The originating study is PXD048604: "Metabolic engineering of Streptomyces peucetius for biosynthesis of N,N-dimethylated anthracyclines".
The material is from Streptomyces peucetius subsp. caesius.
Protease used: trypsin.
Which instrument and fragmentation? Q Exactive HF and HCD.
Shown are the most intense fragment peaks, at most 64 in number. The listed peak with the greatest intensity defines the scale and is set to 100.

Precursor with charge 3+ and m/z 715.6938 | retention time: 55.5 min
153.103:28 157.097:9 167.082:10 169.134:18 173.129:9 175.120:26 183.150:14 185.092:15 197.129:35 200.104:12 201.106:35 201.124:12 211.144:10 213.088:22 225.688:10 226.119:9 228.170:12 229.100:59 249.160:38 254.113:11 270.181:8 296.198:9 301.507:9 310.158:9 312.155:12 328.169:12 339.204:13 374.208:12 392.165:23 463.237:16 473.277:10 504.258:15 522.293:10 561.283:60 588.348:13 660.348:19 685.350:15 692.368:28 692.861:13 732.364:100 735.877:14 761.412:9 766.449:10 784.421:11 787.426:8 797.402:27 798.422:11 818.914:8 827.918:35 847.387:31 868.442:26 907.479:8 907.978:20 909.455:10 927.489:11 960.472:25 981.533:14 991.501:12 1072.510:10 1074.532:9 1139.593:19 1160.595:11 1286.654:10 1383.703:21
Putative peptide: VPMYPSSPFGTLAHVGPMTR, 99%
Formula: C97H149N25O26S2 | Precursor mass error: +2.3 ppm | Share of listed intensity explained: 37% | Backbone bonds with an ion: 14 of 19 | Species: Streptomyces peucetius
Fragment annotation: 175.12 y1; 504.26 y4; 561.28 y5; 660.35 y6; 797.40 y7; 868.44 y8; 981.53 y9; 1139.59 y11; 1286.65 y12; 1383.70 y13; 692.37 y13²⁺; 735.88 y14²⁺; 827.92 y16²⁺; 909.46 y17²⁺; 197.13 b2; 328.17 b3; 818.91 y16-H2O²⁺; 310.16 b3-H2O; 169.13 a2; 392.17 internal PMY